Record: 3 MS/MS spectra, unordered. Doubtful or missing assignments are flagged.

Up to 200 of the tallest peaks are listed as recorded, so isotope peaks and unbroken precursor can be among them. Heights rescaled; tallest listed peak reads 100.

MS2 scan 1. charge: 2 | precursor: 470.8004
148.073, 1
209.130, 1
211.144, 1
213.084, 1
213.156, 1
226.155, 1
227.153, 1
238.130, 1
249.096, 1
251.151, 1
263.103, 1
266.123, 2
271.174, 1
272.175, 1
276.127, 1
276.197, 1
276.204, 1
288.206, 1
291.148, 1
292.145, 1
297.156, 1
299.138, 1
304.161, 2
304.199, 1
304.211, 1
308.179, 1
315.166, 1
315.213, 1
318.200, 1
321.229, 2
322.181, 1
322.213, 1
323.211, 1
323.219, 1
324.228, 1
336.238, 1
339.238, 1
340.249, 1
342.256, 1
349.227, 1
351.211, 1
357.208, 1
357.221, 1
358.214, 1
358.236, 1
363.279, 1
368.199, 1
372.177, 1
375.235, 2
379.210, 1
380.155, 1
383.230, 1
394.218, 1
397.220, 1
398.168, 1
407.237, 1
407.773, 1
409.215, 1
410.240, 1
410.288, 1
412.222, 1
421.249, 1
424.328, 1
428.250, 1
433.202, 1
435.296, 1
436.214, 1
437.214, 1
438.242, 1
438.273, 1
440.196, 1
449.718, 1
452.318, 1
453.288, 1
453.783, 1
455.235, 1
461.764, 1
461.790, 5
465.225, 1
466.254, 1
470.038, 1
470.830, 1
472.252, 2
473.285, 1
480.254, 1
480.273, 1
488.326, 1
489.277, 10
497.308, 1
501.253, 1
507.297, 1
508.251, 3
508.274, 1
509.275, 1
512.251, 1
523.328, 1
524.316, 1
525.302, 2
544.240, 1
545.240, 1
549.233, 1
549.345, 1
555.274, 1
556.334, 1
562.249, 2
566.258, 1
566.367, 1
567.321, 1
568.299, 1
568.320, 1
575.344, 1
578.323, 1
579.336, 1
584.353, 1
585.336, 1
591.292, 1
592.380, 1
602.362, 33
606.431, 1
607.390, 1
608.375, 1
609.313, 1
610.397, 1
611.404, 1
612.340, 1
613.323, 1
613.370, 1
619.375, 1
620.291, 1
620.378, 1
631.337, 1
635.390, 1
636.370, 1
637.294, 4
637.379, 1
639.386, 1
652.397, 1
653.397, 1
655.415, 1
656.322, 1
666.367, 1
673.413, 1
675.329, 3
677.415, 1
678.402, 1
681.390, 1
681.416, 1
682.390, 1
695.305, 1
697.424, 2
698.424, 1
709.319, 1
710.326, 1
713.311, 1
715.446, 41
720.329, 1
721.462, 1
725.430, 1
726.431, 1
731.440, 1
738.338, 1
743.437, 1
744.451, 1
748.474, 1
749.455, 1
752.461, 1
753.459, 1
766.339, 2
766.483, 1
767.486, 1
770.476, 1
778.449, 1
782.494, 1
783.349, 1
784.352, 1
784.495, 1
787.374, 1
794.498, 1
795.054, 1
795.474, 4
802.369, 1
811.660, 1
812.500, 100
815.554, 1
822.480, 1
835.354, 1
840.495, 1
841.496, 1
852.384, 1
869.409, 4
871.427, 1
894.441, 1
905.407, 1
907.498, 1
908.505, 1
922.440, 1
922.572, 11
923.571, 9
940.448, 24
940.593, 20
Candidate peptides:
* KPLLNSIR (99%)
Precursor error: -0.3 ppm
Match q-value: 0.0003
Protein's organism: Mus musculus
Precursor neutral mass: 939.586 Da
Order not fixed by the main ion series: none
Fragment assignments: 209.130: b2-NH3, 211.144: PL internal, 226.155: b2, 271.174: y2-NH3, 288.206: y2, 297.156: LNS-H2O internal, 315.166: LNS internal, 318.200: b6-H2O++, 321.229: b3-H2O, 322.213: b3-NH3, 324.228: PLL internal, 339.238: b3, 357.221: y3-H2O, 375.235: y3, 428.250: LLNS internal, 435.296: b4-NH3, 438.273: PLLN internal, 489.277: y4, 525.302: PLLNS internal, 549.345: b5-NH3, 566.367: b5, 584.353: y5-H2O, 585.336: y5-NH3, 602.362: y5, 635.390: b6-H2O, 636.370: b6-NH3, 715.446: y6, 748.474: b7-H2O, 749.455: b7-NH3, 766.483: b7, 767.486: b7 M+1, 795.474: y7-NH3, 812.500: y7, 940.593: prec

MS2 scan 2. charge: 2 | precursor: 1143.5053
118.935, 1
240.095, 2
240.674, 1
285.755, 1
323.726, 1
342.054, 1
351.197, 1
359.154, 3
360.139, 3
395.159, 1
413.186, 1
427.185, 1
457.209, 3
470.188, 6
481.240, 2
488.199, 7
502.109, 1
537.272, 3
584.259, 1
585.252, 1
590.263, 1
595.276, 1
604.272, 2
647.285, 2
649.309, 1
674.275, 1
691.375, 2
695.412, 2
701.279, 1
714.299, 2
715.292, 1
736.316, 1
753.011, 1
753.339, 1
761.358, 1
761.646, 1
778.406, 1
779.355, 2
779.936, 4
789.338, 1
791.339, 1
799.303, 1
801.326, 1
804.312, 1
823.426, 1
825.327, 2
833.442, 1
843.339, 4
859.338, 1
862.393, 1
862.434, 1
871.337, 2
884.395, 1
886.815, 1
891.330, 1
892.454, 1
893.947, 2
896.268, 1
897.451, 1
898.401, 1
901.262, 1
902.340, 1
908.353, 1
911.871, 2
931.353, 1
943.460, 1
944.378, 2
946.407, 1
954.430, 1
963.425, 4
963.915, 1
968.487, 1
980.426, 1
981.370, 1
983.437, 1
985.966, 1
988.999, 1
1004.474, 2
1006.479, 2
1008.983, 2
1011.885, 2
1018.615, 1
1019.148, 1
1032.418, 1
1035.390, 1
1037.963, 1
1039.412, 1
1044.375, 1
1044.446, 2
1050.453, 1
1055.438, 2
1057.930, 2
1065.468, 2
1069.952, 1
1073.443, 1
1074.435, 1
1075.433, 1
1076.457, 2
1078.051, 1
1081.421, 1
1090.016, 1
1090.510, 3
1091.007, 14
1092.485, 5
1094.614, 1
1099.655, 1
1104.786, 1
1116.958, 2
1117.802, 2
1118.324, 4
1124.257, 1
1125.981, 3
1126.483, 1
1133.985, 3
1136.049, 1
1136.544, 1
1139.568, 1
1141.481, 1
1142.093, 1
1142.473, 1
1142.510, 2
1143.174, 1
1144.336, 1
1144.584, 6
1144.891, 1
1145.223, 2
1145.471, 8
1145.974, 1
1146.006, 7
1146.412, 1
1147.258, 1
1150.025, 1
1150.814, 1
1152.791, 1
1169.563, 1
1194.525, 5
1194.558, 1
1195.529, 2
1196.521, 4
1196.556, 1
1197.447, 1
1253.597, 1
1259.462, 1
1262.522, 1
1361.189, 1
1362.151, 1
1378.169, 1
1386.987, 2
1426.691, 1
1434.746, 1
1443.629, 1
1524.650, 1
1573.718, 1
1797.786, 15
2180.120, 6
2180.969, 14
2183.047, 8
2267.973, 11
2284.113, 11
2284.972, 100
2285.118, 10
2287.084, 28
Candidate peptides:
* ETEQPEETFPNTETN[+0.9840]GEFGK isolated at M+1 (65%)
Precursor neutral mass: 2284.996 Da (M+1 peak)
Fragment assignments: 351.197: y3, 360.139: b3, 470.188: b4-H2O, 488.199: b4, 537.272: y5, 585.252: b5, 714.299: b6, 736.316: y7-NH3, 753.339: y7, 825.327: b7-H2O, 843.339: b7, 944.378: b8, 954.430: y17-H2O++, 963.425: y17++, 983.437: y9, 1069.952: y19-NH3++, 1073.443: b9-H2O, 1133.985: prec-H2O++, 1194.525: y11, 1195.529: y11 M+1, 1797.786: y16, 2284.972: prec

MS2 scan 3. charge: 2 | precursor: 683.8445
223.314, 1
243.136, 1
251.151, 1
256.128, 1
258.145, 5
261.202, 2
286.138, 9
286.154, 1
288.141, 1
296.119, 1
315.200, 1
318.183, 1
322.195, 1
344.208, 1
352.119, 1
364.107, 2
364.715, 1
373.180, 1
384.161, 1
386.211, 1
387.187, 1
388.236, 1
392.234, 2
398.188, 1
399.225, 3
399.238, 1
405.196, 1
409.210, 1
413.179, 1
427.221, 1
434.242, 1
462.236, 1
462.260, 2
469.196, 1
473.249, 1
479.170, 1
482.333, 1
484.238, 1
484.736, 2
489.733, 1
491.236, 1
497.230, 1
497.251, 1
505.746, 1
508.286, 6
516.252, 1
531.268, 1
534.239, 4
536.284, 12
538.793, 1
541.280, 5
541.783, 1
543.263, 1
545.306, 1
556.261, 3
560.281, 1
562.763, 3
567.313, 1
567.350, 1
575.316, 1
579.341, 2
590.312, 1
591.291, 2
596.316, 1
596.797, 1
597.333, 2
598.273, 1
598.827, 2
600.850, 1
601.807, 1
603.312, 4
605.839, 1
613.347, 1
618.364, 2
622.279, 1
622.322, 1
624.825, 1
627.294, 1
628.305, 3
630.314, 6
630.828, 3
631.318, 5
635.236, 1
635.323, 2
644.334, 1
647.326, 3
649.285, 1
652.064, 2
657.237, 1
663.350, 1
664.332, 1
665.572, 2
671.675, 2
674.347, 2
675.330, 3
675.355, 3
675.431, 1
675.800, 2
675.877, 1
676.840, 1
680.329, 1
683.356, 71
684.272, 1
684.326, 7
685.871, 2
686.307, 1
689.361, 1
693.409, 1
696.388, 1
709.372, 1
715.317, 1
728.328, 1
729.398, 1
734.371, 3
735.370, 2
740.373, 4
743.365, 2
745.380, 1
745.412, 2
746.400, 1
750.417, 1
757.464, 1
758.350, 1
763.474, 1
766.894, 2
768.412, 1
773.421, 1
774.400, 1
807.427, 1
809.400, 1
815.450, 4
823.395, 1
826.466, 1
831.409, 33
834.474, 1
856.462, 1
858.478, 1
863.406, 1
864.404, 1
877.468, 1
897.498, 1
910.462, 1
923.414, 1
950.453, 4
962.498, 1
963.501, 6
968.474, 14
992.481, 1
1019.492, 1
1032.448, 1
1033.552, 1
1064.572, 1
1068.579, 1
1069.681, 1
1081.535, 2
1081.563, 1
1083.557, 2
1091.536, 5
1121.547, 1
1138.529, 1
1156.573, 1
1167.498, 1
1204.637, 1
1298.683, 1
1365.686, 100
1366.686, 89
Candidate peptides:
* [+57.0215]-DLLHPSLEEEK (45%)
* D[+57.0215]LLHPSLEEEK (25%)
These differ only in where the modification sits.
Precursor neutral mass: 1365.674 Da
Fragment assignments (first sequence): 258.145: a2, 286.138: b2, 387.187: y3-H2O, 399.225: b3, 405.196: y3, 427.221: PSLE internal, 484.736: y8++, 508.286: a4, 534.239: y4, 536.284: b4, 541.280: y9++, 541.783: y9++ M+1, 556.261: PSLEE internal, 647.326: y5, 675.330: prec-NH3++, 734.371: y6, 735.370: y6 M+1, 815.450: b7-H2O, 831.409: y7, 950.453: y8-H2O, 962.498: b8, 968.474: y8, 1081.563: y9, 1091.536: b9, 1366.686: prec

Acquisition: Sample: Mus musculus. Conditions of this sample: material: bone marrow myeloma cells; treatment: immunoprecipitation with anti-YBX1 antibody; extract: YBX1 immunoprecipitate, in-gel trypsin digest. The enzyme used for digestion was trypsin. For these measurements the instrument was Q Exactive HF and fragmentation was done by CID.